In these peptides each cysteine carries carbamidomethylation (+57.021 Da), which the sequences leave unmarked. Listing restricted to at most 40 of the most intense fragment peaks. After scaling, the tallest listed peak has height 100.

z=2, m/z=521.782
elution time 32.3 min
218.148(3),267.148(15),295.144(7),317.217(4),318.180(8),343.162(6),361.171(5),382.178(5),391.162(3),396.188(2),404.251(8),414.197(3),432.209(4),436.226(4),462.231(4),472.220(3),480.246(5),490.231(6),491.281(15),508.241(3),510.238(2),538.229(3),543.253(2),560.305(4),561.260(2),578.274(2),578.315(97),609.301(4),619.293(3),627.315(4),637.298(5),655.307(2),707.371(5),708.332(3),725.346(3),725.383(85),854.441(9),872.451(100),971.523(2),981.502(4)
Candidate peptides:
- AVFFSSSVAK (confidence 0.99)
Modifications: none | Theoretical neutral mass: 1041.5495 Da | Explained intensity: 82% | Bonds covered: 8 of 9 | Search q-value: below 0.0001 | Neutral mass: 1041.549 Da | Order taken from the database: A9-K10
Peaks accounted for:
218.148	y2
267.148	int. FF-CO
295.144	int. FF
317.217	y3
318.180	b3
361.171	int. SSSV
382.178	int. FFS
404.251	y4
491.281	y5
560.305	y6-H2O
578.315	y6
707.371	y7-H2O
708.332	b7-H2O
725.383	y7
854.441	y8-H2O
872.451	y8
971.523	y9

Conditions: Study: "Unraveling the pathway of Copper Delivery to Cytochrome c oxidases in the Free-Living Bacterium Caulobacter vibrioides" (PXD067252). The sample comes from Caulobacter vibrioides NA1000. Conditions of this sample: strain: NA1000; material: whole cells. The protease used was trypsin. Acquisition instrument: timsTOF Pro.